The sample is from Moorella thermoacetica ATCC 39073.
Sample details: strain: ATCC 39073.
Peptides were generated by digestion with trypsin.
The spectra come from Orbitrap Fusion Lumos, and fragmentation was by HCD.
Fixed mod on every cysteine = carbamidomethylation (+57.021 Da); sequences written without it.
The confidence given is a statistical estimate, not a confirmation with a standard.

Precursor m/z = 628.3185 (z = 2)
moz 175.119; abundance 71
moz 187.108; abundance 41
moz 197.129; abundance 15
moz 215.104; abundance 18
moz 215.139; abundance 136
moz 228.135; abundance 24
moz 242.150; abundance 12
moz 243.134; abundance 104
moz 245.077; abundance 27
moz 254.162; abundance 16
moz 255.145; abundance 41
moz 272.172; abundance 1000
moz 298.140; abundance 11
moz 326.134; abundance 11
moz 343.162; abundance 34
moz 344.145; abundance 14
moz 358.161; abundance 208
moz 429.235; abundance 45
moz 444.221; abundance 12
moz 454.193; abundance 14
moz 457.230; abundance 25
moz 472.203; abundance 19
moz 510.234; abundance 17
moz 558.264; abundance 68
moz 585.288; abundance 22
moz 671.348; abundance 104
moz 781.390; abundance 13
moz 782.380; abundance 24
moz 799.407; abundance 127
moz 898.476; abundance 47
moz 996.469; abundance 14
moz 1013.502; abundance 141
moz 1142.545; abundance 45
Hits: {"IEDVQLNGDPR": "99%"}
Modified residues: none
Theoretical neutral mass: 1254.6204 Da
Mass error: +1.6 ppm
Backbone bonds with an ion: 9 of 10
Identified fragments:
moz 175.119; abundance 71; annotation y1
moz 187.108; abundance 41; annotation internal-DV-CO
moz 197.129; abundance 15; annotation n/a
moz 215.104; abundance 18; annotation internal-DV
moz 215.139; abundance 136; annotation a2
moz 228.135; abundance 24; annotation internal-VQ
moz 242.150; abundance 12; annotation internal-QL
moz 243.134; abundance 104; annotation b2
moz 245.077; abundance 27; annotation internal-ED
moz 254.162; abundance 16; annotation y2-H2O
moz 255.145; abundance 41; annotation y2-NH3
moz 272.172; abundance 1000; annotation y2
moz 298.140; abundance 11; annotation n/a
moz 326.134; abundance 11; annotation internal-EDV-H2O
moz 343.162; abundance 34; annotation internal-DVQ
moz 344.145; abundance 14; annotation internal-EDV
moz 358.161; abundance 208; annotation b3
moz 429.235; abundance 45; annotation a4
moz 444.221; abundance 12; annotation y4
moz 454.193; abundance 14; annotation n/a
moz 457.230; abundance 25; annotation b4
moz 472.203; abundance 19; annotation internal-EDVQ
moz 510.234; abundance 17; annotation n/a
moz 558.264; abundance 68; annotation y5
moz 585.288; abundance 22; annotation b5
moz 671.348; abundance 104; annotation y6
moz 781.390; abundance 13; annotation y7-H2O
moz 782.380; abundance 24; annotation y7-NH3
moz 799.407; abundance 127; annotation y7
moz 898.476; abundance 47; annotation y8
moz 996.469; abundance 14; annotation y9-NH3
moz 1013.502; abundance 141; annotation y9
moz 1142.545; abundance 45; annotation y10